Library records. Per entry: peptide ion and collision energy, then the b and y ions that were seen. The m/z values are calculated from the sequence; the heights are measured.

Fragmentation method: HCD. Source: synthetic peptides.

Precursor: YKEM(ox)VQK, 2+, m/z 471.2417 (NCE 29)
147.113 : 440 [y1], 275.171 : 80 [y2], 292.166 : 310 [b2], 389.710 : 580 [y6(2+)], 421.208 : 90 [b3], 521.275 : 160 [y4], 650.318 : 1000 [y5], 667.312 : 70 [b5], 778.413 : 380 [y6], 795.371 : 50 [b6]

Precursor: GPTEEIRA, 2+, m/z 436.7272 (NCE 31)
155.081 : 280 [b2], 246.156 : 90 [y2], 256.129 : 90 [b3], 359.240 : 310 [y3], 408.217 : 160 [y7(2+)], 488.283 : 430 [y4], 617.325 : 650 [y5], 718.373 : 1000 [y6]

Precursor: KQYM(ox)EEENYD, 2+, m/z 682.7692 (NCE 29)
134.045 : 90 [y1], 257.161 : 90 [b2], 297.108 : 710 [y2], 348.655 : 20 [b5(2+)], 411.151 : 60 [y3], 413.176 : 70 [b6(2+)], 420.224 : 180 [b3], 477.697 : 80 [b7(2+)], 534.719 : 120 [b8(2+)], 540.194 : 20 [y4]
567.260 : 190 [b4], 616.250 : 360 [b9(2+)], 696.302 : 230 [b5], 825.345 : 360 [b6], 954.387 : 370 [b7], 1068.430 : 1000 [b8], 1231.494 : 10 [b9]